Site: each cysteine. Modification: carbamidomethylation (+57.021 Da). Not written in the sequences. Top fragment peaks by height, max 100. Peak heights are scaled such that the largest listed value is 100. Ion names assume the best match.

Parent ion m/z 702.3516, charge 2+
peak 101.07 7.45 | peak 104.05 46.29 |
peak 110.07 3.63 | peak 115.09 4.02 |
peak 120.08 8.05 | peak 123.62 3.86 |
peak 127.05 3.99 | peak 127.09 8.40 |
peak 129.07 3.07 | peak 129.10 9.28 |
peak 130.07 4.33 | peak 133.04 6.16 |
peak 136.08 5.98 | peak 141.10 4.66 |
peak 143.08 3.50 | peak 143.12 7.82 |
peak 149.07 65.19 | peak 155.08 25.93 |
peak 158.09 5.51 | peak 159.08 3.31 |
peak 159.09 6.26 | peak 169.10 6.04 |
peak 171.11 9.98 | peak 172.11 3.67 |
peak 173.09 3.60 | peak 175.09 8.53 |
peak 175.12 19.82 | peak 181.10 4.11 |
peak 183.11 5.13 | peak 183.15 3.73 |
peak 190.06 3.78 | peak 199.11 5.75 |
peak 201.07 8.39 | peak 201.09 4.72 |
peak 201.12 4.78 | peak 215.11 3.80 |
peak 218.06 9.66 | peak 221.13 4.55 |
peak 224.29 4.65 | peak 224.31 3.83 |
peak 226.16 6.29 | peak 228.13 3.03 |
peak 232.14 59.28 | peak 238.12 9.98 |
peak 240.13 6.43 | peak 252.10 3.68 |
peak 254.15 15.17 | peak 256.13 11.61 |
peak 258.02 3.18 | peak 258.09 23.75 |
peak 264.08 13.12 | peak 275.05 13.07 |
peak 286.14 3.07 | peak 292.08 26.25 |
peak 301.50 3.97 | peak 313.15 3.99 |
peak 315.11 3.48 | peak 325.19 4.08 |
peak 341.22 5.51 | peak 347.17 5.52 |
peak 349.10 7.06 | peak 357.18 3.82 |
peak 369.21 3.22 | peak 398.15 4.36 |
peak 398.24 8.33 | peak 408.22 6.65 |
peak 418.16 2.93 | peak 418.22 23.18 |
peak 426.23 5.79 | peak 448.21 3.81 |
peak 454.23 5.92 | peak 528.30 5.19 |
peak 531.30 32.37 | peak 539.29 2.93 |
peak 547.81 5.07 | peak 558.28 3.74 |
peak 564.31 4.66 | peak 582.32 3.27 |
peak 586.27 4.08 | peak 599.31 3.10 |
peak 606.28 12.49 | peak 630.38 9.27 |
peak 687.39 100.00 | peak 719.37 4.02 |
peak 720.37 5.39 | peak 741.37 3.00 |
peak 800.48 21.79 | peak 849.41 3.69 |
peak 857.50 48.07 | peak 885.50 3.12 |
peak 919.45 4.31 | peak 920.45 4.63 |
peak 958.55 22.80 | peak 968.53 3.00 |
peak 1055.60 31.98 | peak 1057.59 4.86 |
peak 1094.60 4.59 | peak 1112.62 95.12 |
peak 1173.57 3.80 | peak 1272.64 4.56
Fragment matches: 175.12 is y1 +R, 232.14 is y2 +G, 418.22 is y3 +W, 531.30 is y4 +L, 630.38 is y5 +V, 687.39 is y6 +G, 800.48 is y7 +I, 857.50 is y8 +G, 958.55 is y9 +T, 1055.60 is y10 +P, 528.30 is y10^2, 1112.62 is y11 +G, 1272.64 is y12 +C, 292.08 is b2 +MC, 349.10 is b3 +G, 158.09 is y1-17, 215.11 is y2-17, 1094.60 is y11-18, 547.81 is y11-18^2, 264.08 is a2, 127.09 is int. GP-28, 143.12 is int. GI-28, 155.08 is int. GP, 159.08 is int. TG, 171.11 is int. GI, 181.10 is int. PT-18, 190.06 is int. CG-28, 199.11 is int. PT, 218.06 is int. CG, 228.13 is int. GIG, 238.12 is int. GPT-18, 256.13 is int. GPT, 313.15 is int. GPTG, 315.11 is int. CGP, 369.21 is int. PTGI, 426.23 is int. PTGIG, 104.05 is M immonium, 133.04 is C(cam) immonium, 159.09 is W immonium
Sequence: MCGPTGIGVLWGR
Certainty: secure
Runners-up: none in contention
Calculated mass: 1402.6850 Da
Mass error: +2.6 ppm
Explained intensity: 65%
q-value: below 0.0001
Taxon: Streptomyces peucetius
Observed mass: 1402.689 Da

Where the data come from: This one is from Streptomyces peucetius subsp. caesius. Protein cleavage by trypsin. Tandem mass spectra were obtained on Q Exactive HF by means of HCD fragmentation.